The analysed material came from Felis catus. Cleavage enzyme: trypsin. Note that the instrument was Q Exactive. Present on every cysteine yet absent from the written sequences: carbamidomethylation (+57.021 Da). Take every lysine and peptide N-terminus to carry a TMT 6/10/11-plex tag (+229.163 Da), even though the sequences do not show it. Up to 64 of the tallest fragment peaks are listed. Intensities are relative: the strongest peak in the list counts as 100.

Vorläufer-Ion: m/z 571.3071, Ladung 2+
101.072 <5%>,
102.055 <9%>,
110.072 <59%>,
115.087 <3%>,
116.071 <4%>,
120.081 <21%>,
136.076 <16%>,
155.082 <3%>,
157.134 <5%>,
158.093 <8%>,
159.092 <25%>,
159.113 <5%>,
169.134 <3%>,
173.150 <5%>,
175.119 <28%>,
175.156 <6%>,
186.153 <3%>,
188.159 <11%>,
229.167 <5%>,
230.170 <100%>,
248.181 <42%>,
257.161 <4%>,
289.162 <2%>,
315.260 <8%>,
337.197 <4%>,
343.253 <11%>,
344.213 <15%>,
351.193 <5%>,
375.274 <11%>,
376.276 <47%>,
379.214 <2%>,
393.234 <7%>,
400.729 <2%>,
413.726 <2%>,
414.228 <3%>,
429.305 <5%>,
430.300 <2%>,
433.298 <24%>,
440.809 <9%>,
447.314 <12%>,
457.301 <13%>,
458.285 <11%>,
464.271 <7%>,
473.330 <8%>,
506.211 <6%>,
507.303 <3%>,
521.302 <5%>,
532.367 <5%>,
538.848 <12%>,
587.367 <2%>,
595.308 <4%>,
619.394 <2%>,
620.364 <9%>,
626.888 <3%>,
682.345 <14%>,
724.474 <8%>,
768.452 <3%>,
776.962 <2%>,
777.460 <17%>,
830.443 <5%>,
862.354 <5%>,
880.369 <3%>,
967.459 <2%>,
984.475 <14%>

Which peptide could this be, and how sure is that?
* YAMSWVR (probable)

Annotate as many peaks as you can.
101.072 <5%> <n/a>,
102.055 <9%> <n/a>,
110.072 <59%> <n/a>,
115.087 <3%> <n/a>,
116.071 <4%> <n/a>,
120.081 <21%> <n/a>,
136.076 <16%> <imm(Y)>,
155.082 <3%> <n/a>,
157.134 <5%> <n/a>,
158.093 <8%> <y1-NH3>,
159.092 <25%> <imm(W)>,
159.113 <5%> <n/a>,
169.134 <3%> <n/a>,
173.150 <5%> <n/a>,
175.119 <28%> <y1>,
175.156 <6%> <n/a>,
186.153 <3%> <n/a>,
188.159 <11%> <n/a>,
229.167 <5%> <n/a>,
230.170 <100%> <intact tag>,
248.181 <42%> <n/a>,
257.161 <4%> <y2-NH3>,
289.162 <2%> <n/a>,
315.260 <8%> <n/a>,
337.197 <4%> <n/a>,
343.253 <11%> <n/a>,
344.213 <15%> <n/a>,
351.193 <5%> <n/a>,
375.274 <11%> <n/a>,
376.276 <47%> <n/a>,
379.214 <2%> <n/a>,
393.234 <7%> <b1>,
400.729 <2%> <n/a>,
413.726 <2%> <n/a>,
414.228 <3%> <n/a>,
429.305 <5%> <n/a>,
430.300 <2%> <n/a>,
433.298 <24%> <n/a>,
440.809 <9%> <n/a>,
447.314 <12%> <n/a>,
457.301 <13%> <n/a>,
458.285 <11%> <n/a>,
464.271 <7%> <b2>,
473.330 <8%> <n/a>,
506.211 <6%> <n/a>,
507.303 <3%> <n/a>,
521.302 <5%> <n/a>,
532.367 <5%> <n/a>,
538.848 <12%> <n/a>,
587.367 <2%> <n/a>,
595.308 <4%> <b3>,
619.394 <2%> <n/a>,
620.364 <9%> <n/a>,
626.888 <3%> <n/a>,
682.345 <14%> <b4>,
724.474 <8%> <n/a>,
768.452 <3%> <n/a>,
776.962 <2%> <n/a>,
777.460 <17%> <n/a>,
830.443 <5%> <n/a>,
862.354 <5%> <n/a>,
880.369 <3%> <n/a>,
967.459 <2%> <n/a>,
984.475 <14%> <n/a>

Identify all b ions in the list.
b1, b2, b3 and b4.

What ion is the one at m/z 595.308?
The identity of the m/z 595.308 peak is b3: the first 3 residues (YAM), charge 1+.

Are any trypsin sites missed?
None present.